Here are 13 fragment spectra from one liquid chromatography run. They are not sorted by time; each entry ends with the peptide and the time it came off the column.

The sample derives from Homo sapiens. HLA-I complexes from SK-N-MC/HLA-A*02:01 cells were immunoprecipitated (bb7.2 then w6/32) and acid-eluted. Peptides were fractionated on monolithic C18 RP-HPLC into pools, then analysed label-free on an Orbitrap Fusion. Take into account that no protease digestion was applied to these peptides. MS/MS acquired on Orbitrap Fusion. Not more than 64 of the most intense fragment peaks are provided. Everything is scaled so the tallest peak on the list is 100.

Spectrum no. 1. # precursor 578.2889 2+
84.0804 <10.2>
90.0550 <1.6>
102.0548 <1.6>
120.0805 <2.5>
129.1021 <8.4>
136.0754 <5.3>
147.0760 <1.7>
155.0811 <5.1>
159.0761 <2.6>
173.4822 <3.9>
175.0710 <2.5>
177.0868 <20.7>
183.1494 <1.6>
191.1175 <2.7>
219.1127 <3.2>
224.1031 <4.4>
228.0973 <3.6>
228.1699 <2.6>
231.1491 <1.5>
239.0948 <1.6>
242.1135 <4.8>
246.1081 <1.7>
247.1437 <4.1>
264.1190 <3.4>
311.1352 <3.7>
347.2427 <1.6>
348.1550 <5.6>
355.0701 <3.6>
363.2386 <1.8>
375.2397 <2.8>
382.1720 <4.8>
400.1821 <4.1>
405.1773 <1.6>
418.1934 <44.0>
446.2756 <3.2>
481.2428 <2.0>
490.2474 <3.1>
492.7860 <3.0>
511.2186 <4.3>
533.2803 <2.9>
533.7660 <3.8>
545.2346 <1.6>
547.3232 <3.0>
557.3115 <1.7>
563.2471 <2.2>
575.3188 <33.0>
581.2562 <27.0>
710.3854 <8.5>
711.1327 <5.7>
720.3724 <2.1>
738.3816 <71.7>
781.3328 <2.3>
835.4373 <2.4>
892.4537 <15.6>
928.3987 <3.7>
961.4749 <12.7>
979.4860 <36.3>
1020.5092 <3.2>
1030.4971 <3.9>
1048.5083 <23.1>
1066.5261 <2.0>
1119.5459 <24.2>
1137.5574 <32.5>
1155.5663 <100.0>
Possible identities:
1. KVFAEYPGSSA (prob. 99%)
Fragment assignments: precursor = 1155.5663, b_6 = 738.3816, y_5 = 418.1934, b_9 = 979.4860, b_5 = 575.3188, y_6 = 581.2562, b_10-H2O = 1048.5083, y_2 = 177.0868, b_8 = 892.4537, b_9-H2O = 961.4749, immonium K-NH3 = 84.0804, a_6 = 710.3854, int(FAE) = 348.1550, immonium Y = 136.0754, int(PG) = 155.0811, int(PGS) = 242.1135, int(PGS-H2O) = 224.1031, int(FAEY) = 511.2186, int(VF) = 247.1437, y_5-H2O = 400.1821, b_10²⁺ = 533.7660, y_9 = 928.3987, y_3 = 264.1190, int(FA) = 219.1127, b_4 = 446.2756, b_9²⁺ = 490.2474, a_5 = 547.3232, b_3 = 375.2397, int(FA-CO) = 191.1175, b_2 = 228.1699, y_2-H2O = 159.0761, int(SS) = 175.0710, immonium F = 120.0805, b_7 = 835.4373, y_8 = 781.3328, y_6-H2O = 563.2471, b_6-H2O = 720.3724, b_10 = 1066.5261, b_9-H2O²⁺ = 481.2428, b_5-H2O = 557.3115, int(SS-CO) = 147.0760, y_3-H2O = 246.1081, y_1 = 90.0550, int(YPGS) = 405.1773, immonium E = 102.0548, a_3 = 347.2427
Elution time: 45.6 minutes

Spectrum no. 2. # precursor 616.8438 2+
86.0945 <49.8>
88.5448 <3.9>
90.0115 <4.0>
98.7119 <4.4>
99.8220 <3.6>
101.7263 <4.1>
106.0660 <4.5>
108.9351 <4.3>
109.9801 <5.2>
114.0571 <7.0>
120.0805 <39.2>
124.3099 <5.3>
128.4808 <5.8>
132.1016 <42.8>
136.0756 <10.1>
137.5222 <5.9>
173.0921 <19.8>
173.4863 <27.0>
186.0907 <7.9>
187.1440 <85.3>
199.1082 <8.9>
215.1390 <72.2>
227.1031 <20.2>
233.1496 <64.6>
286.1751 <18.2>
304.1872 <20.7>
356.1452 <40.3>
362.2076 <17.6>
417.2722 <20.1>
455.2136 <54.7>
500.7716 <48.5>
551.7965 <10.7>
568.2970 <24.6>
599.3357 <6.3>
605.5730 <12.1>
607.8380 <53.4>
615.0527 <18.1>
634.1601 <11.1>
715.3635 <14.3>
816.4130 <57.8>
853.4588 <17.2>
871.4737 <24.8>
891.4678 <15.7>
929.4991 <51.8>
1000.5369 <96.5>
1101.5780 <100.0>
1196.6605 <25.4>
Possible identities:
1. TLFPEEVIATI (prob. 99%)
Fragment assignments: b_10 = 1101.5780, b_9 = 1000.5369, a_2 = 187.1440, b_2 = 215.1390, y_2 = 233.1496, b_7 = 816.4130, int(PEEV) = 455.2136, precursor-H2O²⁺ = 607.8380, b_8 = 929.4991, immonium L/I = 86.0945, y_1 = 132.1016, int(PEE) = 356.1452, immonium F = 120.0805, y_8 = 871.4737, int(PEEVI) = 568.2970, y_3 = 304.1872, int(PE) = 227.1031, y_4 = 417.2722, int(AT) = 173.0921, y_3-H2O = 286.1751, b_3 = 362.2076, y_8-H2O = 853.4588, int(PE-CO) = 199.1082
Elution time: 110.4 minutes

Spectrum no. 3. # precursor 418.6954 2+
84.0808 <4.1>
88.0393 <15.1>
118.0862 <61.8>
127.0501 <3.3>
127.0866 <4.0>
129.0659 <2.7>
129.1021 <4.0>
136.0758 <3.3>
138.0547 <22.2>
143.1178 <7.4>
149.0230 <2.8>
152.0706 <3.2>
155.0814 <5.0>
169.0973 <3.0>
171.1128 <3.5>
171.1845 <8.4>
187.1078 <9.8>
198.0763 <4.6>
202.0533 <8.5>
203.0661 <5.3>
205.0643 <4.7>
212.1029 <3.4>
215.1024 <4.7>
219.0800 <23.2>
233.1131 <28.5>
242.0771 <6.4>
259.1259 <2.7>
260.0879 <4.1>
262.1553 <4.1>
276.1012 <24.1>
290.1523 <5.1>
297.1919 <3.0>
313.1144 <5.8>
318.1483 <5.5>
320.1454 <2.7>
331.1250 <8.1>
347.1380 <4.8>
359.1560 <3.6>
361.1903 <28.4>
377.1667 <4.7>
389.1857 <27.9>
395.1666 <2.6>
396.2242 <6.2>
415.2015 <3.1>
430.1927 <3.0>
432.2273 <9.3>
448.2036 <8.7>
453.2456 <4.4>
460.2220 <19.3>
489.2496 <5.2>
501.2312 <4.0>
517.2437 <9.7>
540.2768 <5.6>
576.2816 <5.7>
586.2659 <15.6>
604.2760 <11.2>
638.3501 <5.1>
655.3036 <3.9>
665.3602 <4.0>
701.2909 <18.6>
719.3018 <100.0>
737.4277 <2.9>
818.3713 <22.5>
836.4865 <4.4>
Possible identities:
1. AM[Oxidation]GIAGSDV (prob. 99%)
Fragment assignments: b_8 = 719.3018, y_1 = 118.0862, y_2 = 233.1131, a_4 = 361.1903, b_4 = 389.1857, b_3 = 276.1012, b_2 = 219.0800, b_5 = 460.2220, b_8-H2O = 701.2909, b_7-H2O = 586.2659, immonium D = 88.0393, b_7 = 604.2760, b_6 = 517.2437, a_5 = 432.2273, y_5 = 448.2036, int(AGSD) = 331.1250, int(GI-CO) = 143.1178, int(GSD-H2O) = 242.0771, b_5-CH4SO = 396.2242, a_7 = 576.2816, b_7-CH4SO = 540.2768, int(M[Oxidation]GI) = 318.1483, int(SD) = 203.0661, a_6 = 489.2496, b_2-CH4SO = 155.0814, y_2-H2O = 215.1024, y_4 = 377.1667, int(M[Oxidation]G) = 205.0643, b_6-CH4SO = 453.2456, int(GSD) = 260.0879, b_8-CH4SO = 655.3036, y_4-H2O = 359.1560, int(GI) = 171.1128, b_3-CH4SO = 212.1029, y_5-H2O = 430.1927, y_3 = 320.1454, int(AG) = 129.0659
Elution time: 40.6 minutes

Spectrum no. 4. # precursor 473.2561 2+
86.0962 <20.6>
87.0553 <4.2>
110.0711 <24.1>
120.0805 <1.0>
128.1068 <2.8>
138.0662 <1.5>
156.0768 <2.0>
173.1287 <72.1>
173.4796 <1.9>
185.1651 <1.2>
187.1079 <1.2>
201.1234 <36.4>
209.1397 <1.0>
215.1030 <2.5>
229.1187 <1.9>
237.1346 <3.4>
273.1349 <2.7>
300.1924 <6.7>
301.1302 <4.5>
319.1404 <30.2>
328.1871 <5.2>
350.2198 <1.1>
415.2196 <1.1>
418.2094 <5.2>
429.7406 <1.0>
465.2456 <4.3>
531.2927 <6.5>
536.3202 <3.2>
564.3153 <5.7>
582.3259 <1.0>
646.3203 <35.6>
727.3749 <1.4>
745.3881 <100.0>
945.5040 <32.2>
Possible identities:
1. SLVDLVHY (prob. 99%)
Fragment assignments: y_6 = 745.3881, a_2 = 173.1287, b_2 = 201.1234, y_5 = 646.3203, precursor = 945.5040, y_2 = 319.1404, immonium H = 110.0711, immonium L/I = 86.0962, b_3 = 300.1924, y_4 = 531.2927, y_3 = 418.2094, int(LVD) = 328.1871, y_2-H2O = 301.1302, int(DLVH) = 465.2456, int(VH) = 237.1346, int(VD) = 215.1030, int(DL) = 229.1187, y_6-H2O = 727.3749, int(VD-CO) = 187.1079, int(LVH) = 350.2198, b_4 = 415.2196, y_7²⁺ = 429.7406, int(VH-CO) = 209.1397
Elution time: 77.1 minutes

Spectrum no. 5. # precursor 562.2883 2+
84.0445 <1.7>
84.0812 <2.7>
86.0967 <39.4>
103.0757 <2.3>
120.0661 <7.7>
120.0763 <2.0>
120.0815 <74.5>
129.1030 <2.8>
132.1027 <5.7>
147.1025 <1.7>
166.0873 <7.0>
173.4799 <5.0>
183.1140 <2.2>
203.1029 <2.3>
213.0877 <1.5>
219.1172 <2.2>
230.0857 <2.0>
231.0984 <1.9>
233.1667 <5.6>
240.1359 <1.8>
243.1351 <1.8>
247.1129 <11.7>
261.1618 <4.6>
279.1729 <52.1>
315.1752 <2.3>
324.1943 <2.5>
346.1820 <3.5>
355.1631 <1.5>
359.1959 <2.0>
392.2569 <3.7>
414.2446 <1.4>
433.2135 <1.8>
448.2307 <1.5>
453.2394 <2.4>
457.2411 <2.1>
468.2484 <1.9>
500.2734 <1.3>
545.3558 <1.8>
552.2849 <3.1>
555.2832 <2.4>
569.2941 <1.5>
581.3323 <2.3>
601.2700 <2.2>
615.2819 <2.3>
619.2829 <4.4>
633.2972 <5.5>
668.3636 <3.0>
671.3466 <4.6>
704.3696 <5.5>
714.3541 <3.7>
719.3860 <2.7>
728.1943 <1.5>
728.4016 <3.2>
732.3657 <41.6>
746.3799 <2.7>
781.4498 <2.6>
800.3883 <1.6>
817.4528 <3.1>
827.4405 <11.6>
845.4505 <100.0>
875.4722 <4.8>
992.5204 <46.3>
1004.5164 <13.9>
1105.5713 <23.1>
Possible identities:
1. [Gln->pyro-Glu]-QVLEKFFET (prob. 99%)
Fragment assignments: immonium F = 120.0815, immonium L/I = 86.0967, b_8 = 1004.5164, y_1 = 120.0661, b_7 = 875.4722, y_5 = 671.3466, b_6 = 728.4016, int(EKFF) = 552.2849, immonium K-NH3 = 84.0812, b_3 = 324.1943, b_4 = 453.2394, b_5 = 581.3323, a_2 = 183.1140, y_7²⁺ = 457.2411, y_2-H2O = 231.0984, a_1 = 84.0445, y_6 = 800.3883, y_7-H2O²⁺ = 448.2307
Elution time: 106.0 minutes

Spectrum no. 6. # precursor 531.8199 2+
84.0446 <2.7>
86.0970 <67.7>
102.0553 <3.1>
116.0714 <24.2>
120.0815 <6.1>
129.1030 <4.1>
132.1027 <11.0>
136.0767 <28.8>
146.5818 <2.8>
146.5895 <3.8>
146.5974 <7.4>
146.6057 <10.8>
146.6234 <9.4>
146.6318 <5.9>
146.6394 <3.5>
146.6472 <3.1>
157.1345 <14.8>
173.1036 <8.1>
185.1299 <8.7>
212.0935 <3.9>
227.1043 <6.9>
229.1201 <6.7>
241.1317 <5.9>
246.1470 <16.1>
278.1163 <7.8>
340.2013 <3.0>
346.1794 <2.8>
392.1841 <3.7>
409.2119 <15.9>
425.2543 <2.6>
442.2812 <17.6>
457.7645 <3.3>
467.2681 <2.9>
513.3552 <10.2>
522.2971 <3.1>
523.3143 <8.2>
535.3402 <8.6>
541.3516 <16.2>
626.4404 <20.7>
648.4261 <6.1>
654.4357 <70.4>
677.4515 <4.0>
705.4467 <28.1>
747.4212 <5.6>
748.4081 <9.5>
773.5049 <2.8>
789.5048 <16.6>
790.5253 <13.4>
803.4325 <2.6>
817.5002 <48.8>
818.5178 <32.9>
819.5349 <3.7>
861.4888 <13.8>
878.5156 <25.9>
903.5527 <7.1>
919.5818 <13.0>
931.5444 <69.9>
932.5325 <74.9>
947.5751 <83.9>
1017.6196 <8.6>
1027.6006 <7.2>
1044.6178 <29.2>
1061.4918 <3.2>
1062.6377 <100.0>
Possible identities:
1. ALTRVIYNL (prob. 99%)
Fragment assignments: precursor = 1062.6377, b_6 = 654.4357, b_8 = 931.5444, immonium L/I = 86.0970, b_7 = 817.5002, immonium Y = 136.0767, y_7 = 878.5156, a_6 = 626.4404, b_4 = 442.2812, a_7 = 789.5048, b_5 = 541.3516, y_2 = 246.1470, y_3 = 409.2119, a_2 = 157.1345, y_7-NH3 = 861.4888, y_1 = 132.1027, a_5 = 513.3552, b_2 = 185.1299, precursor-NH3²⁺ = 523.3143, int(YN) = 278.1163, a_8 = 903.5527, y_2-NH3 = 229.1201, y_3-NH3 = 392.1841, b_8-NH3²⁺ = 457.7645, y_4 = 522.2971, b_4-NH3 = 425.2543
Elution time: 68.8 minutes

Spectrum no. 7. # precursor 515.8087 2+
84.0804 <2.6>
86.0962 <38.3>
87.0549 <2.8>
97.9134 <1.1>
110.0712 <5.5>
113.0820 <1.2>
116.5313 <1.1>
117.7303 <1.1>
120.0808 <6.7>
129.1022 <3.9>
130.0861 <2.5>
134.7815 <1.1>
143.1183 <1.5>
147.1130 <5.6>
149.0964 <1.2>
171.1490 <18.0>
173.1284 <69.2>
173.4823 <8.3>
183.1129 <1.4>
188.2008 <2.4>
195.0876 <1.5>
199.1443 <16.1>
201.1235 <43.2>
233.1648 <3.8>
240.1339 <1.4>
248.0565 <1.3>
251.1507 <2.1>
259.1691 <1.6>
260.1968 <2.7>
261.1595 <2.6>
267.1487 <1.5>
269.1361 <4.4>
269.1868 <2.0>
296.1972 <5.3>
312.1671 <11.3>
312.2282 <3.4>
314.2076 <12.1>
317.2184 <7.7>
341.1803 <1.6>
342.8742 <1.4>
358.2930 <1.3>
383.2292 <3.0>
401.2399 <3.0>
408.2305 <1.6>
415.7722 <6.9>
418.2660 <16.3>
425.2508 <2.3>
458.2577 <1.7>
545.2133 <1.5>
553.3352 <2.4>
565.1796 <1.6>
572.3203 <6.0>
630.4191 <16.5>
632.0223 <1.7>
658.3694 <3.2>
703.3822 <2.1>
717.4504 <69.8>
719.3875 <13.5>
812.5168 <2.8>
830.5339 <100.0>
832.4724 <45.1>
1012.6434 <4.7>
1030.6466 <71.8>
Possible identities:
1. VVLFFIHGV (prob. 99%)
Fragment assignments: y_7 = 832.4724, immonium L/I = 86.0962, a_2 = 171.1490, b_2 = 199.1443, y_6 = 719.3875, y_3 = 312.1671, immonium F = 120.0808, y_5 = 572.3203, immonium H = 110.0712, b_3 = 312.2282, y_4 = 425.2508, int(LFF) = 408.2305
Elution time: 94.4 minutes

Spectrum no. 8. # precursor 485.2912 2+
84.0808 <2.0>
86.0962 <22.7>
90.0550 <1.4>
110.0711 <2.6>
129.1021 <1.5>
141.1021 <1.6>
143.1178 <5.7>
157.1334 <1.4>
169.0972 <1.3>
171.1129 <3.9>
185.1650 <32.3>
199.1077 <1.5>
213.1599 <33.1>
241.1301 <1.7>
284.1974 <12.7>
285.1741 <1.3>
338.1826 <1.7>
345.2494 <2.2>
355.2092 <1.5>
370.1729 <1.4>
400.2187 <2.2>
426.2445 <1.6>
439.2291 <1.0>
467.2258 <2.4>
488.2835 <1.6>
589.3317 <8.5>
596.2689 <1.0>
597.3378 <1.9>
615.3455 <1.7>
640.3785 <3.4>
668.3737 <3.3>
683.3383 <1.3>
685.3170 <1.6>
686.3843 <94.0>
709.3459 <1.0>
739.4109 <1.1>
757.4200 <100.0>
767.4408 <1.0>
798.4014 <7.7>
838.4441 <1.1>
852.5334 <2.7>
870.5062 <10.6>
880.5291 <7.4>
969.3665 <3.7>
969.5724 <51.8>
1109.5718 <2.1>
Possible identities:
1. VLAPTRELA (prob. 99%)
Fragment assignments: y_7 = 757.4200, y_6 = 686.3843, precursor = 969.5724, b_2 = 213.1599, a_2 = 185.1650, immonium L/I = 86.0962, b_3 = 284.1974, y_8 = 870.5062, y_5 = 589.3317, b_8 = 880.5291, int(PT-CO) = 171.1129, y_6-H2O = 668.3737, a_8 = 852.5334, int(PTREL) = 597.3378, int(APTR) = 426.2445, int(AP-CO) = 141.1021, y_4 = 488.2835, int(PT) = 199.1077, int(PTR) = 355.2092, y_1 = 90.0550, int(AP) = 169.0972, y_7-H2O = 739.4109, b_7 = 767.4408
Elution time: 43.7 minutes

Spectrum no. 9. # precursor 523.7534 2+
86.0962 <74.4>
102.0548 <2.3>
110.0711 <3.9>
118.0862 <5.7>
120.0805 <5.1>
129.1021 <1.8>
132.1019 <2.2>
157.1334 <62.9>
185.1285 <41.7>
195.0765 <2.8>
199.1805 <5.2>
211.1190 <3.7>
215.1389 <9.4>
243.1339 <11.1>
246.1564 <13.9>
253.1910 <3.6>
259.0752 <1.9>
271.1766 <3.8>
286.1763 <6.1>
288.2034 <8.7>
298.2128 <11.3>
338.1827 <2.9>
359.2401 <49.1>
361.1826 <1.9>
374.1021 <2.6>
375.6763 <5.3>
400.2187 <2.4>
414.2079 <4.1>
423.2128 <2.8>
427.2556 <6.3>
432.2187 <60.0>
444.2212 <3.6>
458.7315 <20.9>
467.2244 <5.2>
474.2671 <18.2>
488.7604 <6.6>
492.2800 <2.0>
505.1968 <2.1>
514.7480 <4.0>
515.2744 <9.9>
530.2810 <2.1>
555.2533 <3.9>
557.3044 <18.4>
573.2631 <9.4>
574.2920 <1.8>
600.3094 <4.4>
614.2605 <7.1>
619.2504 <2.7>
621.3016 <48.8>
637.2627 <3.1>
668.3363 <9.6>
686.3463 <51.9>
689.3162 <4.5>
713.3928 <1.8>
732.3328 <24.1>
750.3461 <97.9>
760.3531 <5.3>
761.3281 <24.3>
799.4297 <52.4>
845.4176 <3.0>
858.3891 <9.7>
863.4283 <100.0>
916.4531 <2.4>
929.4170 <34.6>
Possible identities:
1. SLHEM[Oxidation]FPAV (prob. 99%)
Fragment assignments: immonium L/I = 86.0962, b_8 = 929.4170, b_6 = 761.3281, b_7 = 858.3891, b_5 = 614.2605, y_3 = 286.1763, y_1 = 118.0862, b_4 = 467.2244, immonium F = 120.0805, precursor-H2O²⁺ = 514.7480, immonium H = 110.0711, b_3 = 338.1827, immonium E = 102.0548
Likely also present: ALLEM[Oxidation]DARL/2 at m/z 524.28, with y_1 = 132.1019, b_2 = 185.1285, y_2 = 288.2034, b_3 = 298.2128, y_3 = 359.2401, b_4 = 427.2556, y_4 = 474.2671, b_5 = 574.2920, y_5 = 621.3016, b_6 = 689.3162, y_6 = 750.3461, b_7 = 760.3531, y_7 = 863.4283, b_8 = 916.4531
Elution time: 57.1 minutes

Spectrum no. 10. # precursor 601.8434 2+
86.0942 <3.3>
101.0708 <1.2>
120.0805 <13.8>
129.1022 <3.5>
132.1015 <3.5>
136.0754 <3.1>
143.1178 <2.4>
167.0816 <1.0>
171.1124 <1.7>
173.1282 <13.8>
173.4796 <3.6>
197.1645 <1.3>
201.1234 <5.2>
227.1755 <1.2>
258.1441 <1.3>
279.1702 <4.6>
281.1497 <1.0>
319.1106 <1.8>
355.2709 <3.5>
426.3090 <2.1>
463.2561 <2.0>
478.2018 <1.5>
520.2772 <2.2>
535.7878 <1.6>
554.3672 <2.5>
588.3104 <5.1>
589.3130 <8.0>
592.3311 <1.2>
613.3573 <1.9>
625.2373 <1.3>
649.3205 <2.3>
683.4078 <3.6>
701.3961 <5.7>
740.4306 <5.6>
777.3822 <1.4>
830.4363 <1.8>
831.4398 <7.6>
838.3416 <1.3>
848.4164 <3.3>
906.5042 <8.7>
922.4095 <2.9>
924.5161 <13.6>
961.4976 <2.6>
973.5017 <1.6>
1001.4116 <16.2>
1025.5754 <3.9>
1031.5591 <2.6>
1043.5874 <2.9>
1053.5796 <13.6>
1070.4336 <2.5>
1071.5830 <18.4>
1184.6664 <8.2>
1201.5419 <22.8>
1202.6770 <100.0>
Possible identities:
1. KLIAQEGPSFL (prob. 99%)
Fragment assignments: precursor = 1202.6770, b_10 = 1071.5830, immonium F = 120.0805, b_9 = 924.5161, b_10-H2O = 1053.5796, b_9-H2O = 906.5042, b_7 = 740.4306, y_2 = 279.1702, b_6 = 683.4078, y_1 = 132.1015, b_3 = 355.2709, y_8 = 848.4164, a_10 = 1043.5874, y_9 = 961.4976, b_5 = 554.3672, y_6 = 649.3205, y_5 = 520.2772, b_4 = 426.3090, y_4 = 463.2561, y_7 = 777.3822, immonium Q = 101.0708
Likely also present: GLSLEIGENRL/2 at m/z 600.83, with b_2 = 171.1124, b_3 = 258.1441, y_5 = 588.3104, b_6 = 613.3573, y_6 = 701.3961, y_7 = 830.4363
Elution time: 71.6 minutes

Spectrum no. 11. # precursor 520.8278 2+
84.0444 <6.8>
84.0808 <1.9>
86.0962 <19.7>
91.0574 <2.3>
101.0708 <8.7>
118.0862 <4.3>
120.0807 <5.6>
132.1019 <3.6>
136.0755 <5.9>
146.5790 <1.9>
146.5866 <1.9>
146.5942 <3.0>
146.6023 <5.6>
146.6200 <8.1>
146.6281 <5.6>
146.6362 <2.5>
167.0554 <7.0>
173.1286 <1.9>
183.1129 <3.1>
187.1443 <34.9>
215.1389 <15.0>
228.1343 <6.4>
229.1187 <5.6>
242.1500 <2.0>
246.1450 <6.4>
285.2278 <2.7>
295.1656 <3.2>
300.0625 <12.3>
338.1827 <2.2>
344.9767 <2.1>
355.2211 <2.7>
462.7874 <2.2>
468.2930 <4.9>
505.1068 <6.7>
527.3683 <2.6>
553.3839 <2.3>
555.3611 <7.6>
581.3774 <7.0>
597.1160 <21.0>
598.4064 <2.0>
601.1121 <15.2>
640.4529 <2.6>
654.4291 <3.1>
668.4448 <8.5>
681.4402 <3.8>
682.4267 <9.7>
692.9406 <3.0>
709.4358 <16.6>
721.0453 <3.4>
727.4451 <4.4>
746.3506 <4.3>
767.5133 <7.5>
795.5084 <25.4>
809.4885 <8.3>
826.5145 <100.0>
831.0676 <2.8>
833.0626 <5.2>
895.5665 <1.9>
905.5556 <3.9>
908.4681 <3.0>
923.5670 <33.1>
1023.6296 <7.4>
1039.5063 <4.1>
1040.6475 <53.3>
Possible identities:
1. TLPRTILQV (prob. 98%)
Fragment assignments: y_7 = 826.5145, precursor = 1040.6475, a_2 = 187.1443, b_8 = 923.5670, b_7 = 795.5084, immonium L/I = 86.0962, int(PRTILQ) = 709.4358, b_2 = 215.1389, b_6 = 682.4267, immonium Q = 101.0708, y_7-NH3 = 809.4885, a_7 = 767.5133, int(PRTIL) = 581.3774, immonium Q-NH3 = 84.0444, y_2 = 246.1450, y_2-H2O = 228.1343, y_2-NH3 = 229.1187, b_4 = 468.2930, y_1 = 118.0862, b_8-H2O = 905.5556, a_6 = 654.4291, int(LQ) = 242.1500, a_8 = 895.5665
Elution time: 68.7 minutes

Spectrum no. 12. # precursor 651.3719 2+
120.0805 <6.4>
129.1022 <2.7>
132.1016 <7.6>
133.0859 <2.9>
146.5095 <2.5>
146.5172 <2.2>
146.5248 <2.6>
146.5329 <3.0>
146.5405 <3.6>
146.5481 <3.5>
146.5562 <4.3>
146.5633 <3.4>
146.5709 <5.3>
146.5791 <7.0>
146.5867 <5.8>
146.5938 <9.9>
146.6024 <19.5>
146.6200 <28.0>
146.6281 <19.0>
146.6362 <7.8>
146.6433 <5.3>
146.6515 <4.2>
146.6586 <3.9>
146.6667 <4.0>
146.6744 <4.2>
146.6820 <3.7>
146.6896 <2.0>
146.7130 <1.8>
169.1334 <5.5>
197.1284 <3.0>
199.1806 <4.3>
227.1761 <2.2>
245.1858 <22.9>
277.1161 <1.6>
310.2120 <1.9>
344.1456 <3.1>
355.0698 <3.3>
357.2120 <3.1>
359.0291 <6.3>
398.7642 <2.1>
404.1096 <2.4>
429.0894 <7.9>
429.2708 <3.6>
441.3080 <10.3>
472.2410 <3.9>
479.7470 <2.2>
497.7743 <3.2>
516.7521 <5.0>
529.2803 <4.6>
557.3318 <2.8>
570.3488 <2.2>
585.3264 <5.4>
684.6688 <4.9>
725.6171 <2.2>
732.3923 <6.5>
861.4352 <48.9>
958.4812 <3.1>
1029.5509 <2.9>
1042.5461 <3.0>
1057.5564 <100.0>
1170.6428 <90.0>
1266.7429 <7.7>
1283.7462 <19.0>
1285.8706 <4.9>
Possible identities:
1. KLDDIFEPVLI (prob. 99%)
Fragment assignments: b_9 = 1057.5564, b_10 = 1170.6428, b_7 = 861.4352, y_2 = 245.1858, y_4 = 441.3080, y_1 = 132.1016, b_6 = 732.3923, immonium F = 120.0805, int(PV-CO) = 169.1334, b_5 = 585.3264, b_9²⁺ = 529.2803, b_4 = 472.2410, b_8 = 958.4812, b_3 = 357.2120, int(LDD) = 344.1456, y_9-H2O = 1042.5461, int(PV) = 197.1284, a_5 = 557.3318, y_5 = 570.3488, b_8²⁺ = 479.7470, y_2-H2O = 227.1761, int(PVL) = 310.2120, int(FE) = 277.1161
Elution time: 103.2 minutes

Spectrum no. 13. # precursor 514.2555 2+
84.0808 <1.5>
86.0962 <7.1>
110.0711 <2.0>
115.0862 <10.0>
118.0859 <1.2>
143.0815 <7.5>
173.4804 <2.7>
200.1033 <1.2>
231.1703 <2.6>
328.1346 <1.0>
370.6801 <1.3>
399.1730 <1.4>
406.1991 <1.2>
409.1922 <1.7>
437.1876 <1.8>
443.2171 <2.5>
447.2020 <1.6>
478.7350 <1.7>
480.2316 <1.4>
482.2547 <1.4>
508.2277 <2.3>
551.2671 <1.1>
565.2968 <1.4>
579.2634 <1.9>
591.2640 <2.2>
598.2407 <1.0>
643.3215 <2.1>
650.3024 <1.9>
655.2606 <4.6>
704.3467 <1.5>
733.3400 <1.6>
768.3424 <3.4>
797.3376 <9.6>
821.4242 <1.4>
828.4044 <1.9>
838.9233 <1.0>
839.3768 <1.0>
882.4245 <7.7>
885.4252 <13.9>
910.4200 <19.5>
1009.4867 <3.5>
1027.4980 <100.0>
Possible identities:
1. AAGGQGHAM[Oxidation]IV (prob. 99%)
Fragment assignments: precursor = 1027.4980, b_10 = 910.4200, y_9 = 885.4252, a_2 = 115.0862, b_9 = 797.3376, a_10 = 882.4245, b_2 = 143.0815, immonium L/I = 86.0962, y_2 = 231.1703, y_9²⁺ = 443.2171, y_6 = 643.3215, immonium H = 110.0711, b_7 = 579.2634, y_8 = 828.4044, b_8 = 650.3024, y_10²⁺ = 478.7350, b_9-CH4SO = 733.3400, b_10-NH3²⁺ = 447.2020, precursor-CH4SO²⁺ = 482.2547, y_9-CH4SO = 821.4242, b_9²⁺ = 399.1730, y_1 = 118.0859, b_3 = 200.1033, a_7 = 551.2671
Elution time: 27.1 minutes